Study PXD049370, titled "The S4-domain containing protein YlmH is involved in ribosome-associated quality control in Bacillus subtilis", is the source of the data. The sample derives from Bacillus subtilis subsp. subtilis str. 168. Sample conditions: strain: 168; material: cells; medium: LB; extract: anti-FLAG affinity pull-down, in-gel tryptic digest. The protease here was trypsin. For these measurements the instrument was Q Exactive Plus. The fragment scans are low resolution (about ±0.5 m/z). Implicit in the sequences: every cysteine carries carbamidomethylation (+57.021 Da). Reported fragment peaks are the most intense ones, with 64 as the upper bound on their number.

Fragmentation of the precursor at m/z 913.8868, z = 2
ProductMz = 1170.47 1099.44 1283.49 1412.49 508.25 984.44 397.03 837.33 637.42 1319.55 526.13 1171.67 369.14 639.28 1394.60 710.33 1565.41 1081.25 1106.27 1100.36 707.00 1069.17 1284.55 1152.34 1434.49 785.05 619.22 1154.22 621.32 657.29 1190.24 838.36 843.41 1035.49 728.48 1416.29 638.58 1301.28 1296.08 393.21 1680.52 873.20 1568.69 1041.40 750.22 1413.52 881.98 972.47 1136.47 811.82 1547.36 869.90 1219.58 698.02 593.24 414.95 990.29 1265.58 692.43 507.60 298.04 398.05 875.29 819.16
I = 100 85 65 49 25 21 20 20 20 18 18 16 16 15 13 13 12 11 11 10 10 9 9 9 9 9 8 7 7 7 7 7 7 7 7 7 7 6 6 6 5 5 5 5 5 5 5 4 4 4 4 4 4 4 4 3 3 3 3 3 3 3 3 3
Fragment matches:
mz,ion
393.21,y3 +MDK
508.25,y4 +D
637.42,y5 +E
750.22,y6 +L
837.33,y7 +S
984.44,y8 +M(+15.99)
1099.44,y9 +D
1170.47,y10 +A
1283.49,y11 +L
1412.49,y12 +E
707.00,y12++
1568.69,y14 +GV
785.05,y14++
657.29,b6
728.48,b7 +A
843.41,b8 +D
990.29,b9 +M(+15.99)
1319.55,b12 +SLE
1434.49,b13 +D
1565.41,b14 +M
1680.52,b15 +D
619.22,y5-H2O
1152.34,y10-H2O
1265.58,y11-H2O
1394.60,y12-H2O
298.04,b3-H2O
397.03,b4-H2O
526.13,b5-H2O
639.28,b6-H2O
710.33,b7-H2O
972.47,b9-H2O
398.05,b4-H2O iso1
638.58,y5 iso1
838.36,y7 iso1
1100.36,y9 iso1
1171.67,y10 iso1
1284.55,y11 iso1
1413.52,y12 iso1
Best match: EEGVELADM(+15.99)SLEDMDK, 99%
Mods: oxidation on M9
Formula: C73H119N17O33S2
Backbone bonds with an ion: 13 of 15
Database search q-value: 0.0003
Protein: Uncharacterized protein YabN (yabN, P37556)
Organism: Bacillus subtilis
Measured neutral mass: 1825.759 Da
Order not shown by the fragments: G3-V4